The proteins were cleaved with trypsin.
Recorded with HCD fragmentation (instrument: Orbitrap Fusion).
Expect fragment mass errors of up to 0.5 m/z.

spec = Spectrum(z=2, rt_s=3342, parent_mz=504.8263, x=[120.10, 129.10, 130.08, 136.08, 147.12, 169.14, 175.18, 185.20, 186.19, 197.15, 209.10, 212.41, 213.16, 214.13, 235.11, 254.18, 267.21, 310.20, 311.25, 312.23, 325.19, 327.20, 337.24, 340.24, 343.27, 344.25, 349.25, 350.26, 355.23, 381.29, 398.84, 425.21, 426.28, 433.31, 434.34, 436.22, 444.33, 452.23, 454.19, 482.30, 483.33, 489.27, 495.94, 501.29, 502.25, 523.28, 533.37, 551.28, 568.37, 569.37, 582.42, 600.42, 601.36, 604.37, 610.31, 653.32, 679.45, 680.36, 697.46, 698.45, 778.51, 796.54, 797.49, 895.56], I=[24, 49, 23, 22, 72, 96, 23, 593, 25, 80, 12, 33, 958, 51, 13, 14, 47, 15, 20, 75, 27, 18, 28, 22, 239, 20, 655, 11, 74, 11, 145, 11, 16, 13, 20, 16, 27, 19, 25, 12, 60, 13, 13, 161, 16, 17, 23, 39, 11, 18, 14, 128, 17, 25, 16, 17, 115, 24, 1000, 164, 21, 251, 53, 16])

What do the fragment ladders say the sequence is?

Given a precursor m/z of 504.8263 and a charge of 2+, the neutral mass equals 1007.638 Da.

Start at 19.018 (water plus a proton) and follow the y series from the C-terminus:
y1 147.12: +128.10 = K/Q
y3 343.27: +196.15 = a gap, perhaps P + V
y4 444.33: +101.06 = T
y5 501.29: +56.96 = G
y6 600.42: +99.13 = V
y7 697.46: +97.04 = P
y8 796.54: +99.08 = V
Delta mass, final y ion to intact peptide (MH+): 212.11 = a gap, perhaps D + P, or L/I + V

The b ions, taken from the N-terminus, build up from a proton (1.007):
b2 213.16: +212.15 = a gap, perhaps D + P, or L/I + V
b3 312.23: +99.07 = V

Together the steps give [gap 212.15]VPVGT[gap 196.15](K/Q), with each open stretch written as its mass.

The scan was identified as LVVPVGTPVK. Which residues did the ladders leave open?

The gap of 212.15 is LV, calculated 212.152.
The gap of 196.15 is PV, calculated 196.121.
The peptide's calculated mass is 1007.638 Da.

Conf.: confident
Annotated peaks: y1-H2O (129.10), y1 (147.12), a2 (185.20), b2 (213.16), b3 (312.23), y3-H2O (325.19), y3 (343.27), y7²⁺ (349.25), y8²⁺ (398.84), y4 (444.33), y5-H2O (483.33), y5 (501.29), y5 13C (502.25), y6 (600.42), y6 13C (601.36), y7-H2O (679.45), y7 (697.46), y7 13C (698.45), y8-H2O (778.51), y8 (796.54), y8 13C (797.49)